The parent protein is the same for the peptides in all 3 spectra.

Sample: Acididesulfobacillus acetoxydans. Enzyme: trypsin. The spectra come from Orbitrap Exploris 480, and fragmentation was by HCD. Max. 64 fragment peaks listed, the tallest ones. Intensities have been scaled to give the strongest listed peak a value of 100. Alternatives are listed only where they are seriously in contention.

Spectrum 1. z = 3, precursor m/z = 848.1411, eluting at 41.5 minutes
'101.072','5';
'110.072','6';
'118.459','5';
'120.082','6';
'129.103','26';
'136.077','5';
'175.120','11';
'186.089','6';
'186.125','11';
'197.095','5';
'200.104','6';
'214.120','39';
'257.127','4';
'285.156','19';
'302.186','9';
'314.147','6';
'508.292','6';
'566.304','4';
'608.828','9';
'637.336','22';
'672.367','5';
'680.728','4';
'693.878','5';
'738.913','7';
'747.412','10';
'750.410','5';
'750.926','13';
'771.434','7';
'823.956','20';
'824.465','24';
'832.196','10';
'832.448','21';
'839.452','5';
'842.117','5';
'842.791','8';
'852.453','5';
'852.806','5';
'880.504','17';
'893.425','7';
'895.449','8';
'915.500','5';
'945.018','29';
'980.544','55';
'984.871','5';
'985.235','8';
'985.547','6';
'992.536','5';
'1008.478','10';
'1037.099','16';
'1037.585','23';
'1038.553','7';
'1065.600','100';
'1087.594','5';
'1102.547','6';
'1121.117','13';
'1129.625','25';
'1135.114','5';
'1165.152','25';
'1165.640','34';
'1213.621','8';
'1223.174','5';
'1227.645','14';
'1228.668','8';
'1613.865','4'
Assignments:
  101.072 Imm-Q
  120.082 Imm-F
  136.077 Imm-Y
  175.120 y1
  186.089 internal NA
  186.125 a2
  197.095 b2-17
  200.104 internal AQ
  214.120 b2
  257.127 internal AQG
  285.156 b3
  314.147 internal NAQ
  508.292 y4
  566.304 b6-17
  608.828 y11(2+)
  637.336 y5
  693.878 y13(2+)
  750.410 y14(2+)
  823.956 y15(2+)
  824.465 y15(2+) M+1
  842.117 precursor-18(3+)
  880.504 y16(2+)
  945.018 y17(2+)
  980.544 y18(2+)
  1037.099 y19(2+)
  1065.600 y20(2+)
  1102.547 y10-17
  1121.117 y21-17(2+)
  1129.625 y21(2+)
  1165.152 y22(2+)
Candidate peptides:
1. VNAQGLAEIFLIGPARTPGEGIYR	almost certain

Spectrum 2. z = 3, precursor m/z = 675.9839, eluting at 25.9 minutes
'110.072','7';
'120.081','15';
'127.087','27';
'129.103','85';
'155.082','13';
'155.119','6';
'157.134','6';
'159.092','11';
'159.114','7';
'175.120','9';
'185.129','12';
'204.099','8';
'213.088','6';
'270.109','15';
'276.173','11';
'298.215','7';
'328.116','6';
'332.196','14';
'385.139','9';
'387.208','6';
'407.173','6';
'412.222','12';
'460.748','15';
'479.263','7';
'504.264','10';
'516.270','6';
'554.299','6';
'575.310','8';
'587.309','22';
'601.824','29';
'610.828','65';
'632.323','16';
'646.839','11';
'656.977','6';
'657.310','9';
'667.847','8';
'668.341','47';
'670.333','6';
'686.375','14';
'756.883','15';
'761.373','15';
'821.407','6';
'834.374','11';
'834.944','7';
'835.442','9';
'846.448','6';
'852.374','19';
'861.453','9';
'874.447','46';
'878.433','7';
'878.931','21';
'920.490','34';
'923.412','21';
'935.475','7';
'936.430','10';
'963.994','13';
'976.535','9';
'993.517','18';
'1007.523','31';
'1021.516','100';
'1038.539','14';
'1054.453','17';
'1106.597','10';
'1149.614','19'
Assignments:
  110.072 Imm-H
  120.081 Imm-F
  127.087 a2
  155.082 b2
  159.092 Imm-W
  175.120 y1
  270.109 b3
  328.116 internal PDD
  385.139 b4
  407.173 internal GYW
  412.222 y7(2+)
  460.748 y8(2+)
  504.264 y9(2+)
  516.270 y4
  587.309 y5
  646.839 y11(2+)
  656.977 y17(3+)
  657.310 y17(3+) M+1
  686.375 y6
  756.883 y13(2+)
  821.407 y14(2+)
  920.490 y8
  936.430 y16(2+)
  1007.523 y9
  1106.597 y10
Candidate peptides:
1. GPDDEGYWVSPHVAFGHR	almost certain
Probably mixed in: VNRFDELFKAN [z=2] - y2 204.099, y3 332.196, y4 479.263, b7 874.447, b8 1021.516, b9 1149.614

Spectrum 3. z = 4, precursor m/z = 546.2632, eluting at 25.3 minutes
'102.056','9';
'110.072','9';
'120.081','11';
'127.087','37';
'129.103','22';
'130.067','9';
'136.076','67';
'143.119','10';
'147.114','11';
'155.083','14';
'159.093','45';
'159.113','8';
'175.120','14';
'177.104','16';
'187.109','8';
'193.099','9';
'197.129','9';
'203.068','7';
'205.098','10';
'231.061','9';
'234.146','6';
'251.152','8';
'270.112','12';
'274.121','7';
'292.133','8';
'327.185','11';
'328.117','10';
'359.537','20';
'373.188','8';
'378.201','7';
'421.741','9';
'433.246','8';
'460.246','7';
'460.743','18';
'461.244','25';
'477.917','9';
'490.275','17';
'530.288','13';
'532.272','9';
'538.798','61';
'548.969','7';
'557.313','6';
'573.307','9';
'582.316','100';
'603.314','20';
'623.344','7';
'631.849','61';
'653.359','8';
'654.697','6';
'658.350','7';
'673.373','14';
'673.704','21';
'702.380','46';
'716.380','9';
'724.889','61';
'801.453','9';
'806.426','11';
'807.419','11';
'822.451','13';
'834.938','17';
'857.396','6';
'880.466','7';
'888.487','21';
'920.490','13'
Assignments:
  102.056 Imm-E
  110.072 Imm-H
  120.081 Imm-F
  127.087 a2
  136.076 Imm-Y
  155.083 b2
  159.093 Imm-W
  159.113 internal VS-28
  175.120 y1
  177.104 internal FG-28
  187.109 internal VS
  203.068 internal DD-28
  205.098 internal FG
  231.061 internal DD
  270.112 b3
  327.185 y8(3+)
  328.117 internal PDD
  359.537 y9(3+)
  373.188 internal WVS
  421.741 y7(2+)
  490.275 y8(2+)
  530.288 y9-17(2+)
  538.798 y9(2+)
  573.307 y10-18(2+)
  582.316 y10(2+)
  623.344 y11-17(2+)
  631.849 y11(2+)
  716.380 y12-17(2+)
  724.889 y12(2+)
  806.426 y13(2+)
  834.938 y14(2+)
Candidate peptides:
1. GPDDEGYWVSPHVAFGHRR	almost certain

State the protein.
asparagine synthase (glutamine-hydrolyzing) (DEACI_2460, A0A8S0WZ31).

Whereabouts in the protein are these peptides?
GPDDEGYWVSPHVAFGHR (32-49), GPDDEGYWVSPHVAFGHRR (32-50), VNAQGLAEIFLIGPARTPGEGIYR (177-200).

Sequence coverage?
That is 43 of 624 residues, so 7%.